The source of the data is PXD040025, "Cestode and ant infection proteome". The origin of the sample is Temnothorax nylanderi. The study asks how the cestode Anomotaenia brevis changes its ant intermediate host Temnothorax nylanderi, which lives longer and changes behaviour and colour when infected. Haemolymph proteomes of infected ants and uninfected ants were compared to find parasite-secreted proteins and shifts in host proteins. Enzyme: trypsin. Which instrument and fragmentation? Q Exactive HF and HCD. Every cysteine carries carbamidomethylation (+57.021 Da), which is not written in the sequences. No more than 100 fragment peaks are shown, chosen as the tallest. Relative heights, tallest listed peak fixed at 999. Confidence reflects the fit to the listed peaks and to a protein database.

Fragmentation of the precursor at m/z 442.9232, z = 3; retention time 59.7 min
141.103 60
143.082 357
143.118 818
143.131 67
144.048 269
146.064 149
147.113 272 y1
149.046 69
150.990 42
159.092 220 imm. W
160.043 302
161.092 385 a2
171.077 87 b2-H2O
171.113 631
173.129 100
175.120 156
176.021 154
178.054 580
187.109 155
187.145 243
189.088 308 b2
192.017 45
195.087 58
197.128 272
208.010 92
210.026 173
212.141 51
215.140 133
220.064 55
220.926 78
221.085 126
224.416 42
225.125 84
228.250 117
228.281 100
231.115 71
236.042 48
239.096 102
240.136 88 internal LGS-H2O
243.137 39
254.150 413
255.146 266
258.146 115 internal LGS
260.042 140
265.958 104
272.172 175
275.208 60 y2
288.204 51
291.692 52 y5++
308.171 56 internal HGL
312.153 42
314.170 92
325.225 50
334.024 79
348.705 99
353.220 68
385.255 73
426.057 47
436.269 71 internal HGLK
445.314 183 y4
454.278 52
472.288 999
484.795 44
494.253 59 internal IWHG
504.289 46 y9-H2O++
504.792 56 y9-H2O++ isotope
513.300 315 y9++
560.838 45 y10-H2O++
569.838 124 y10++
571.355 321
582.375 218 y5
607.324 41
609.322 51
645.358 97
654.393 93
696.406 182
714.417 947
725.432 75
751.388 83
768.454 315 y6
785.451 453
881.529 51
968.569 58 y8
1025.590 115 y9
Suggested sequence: STLGSIWHGLKK (confident)
Modifications: none | Molecular formula: C61H99N17O16 | Calculated monoisotopic mass: 1325.7456 Da | Precursor mass error: +1.7 ppm | Neutral mass: 1325.748 Da | Residues whose order the peaks leave open: S1-T2, S5-I6, G9-L10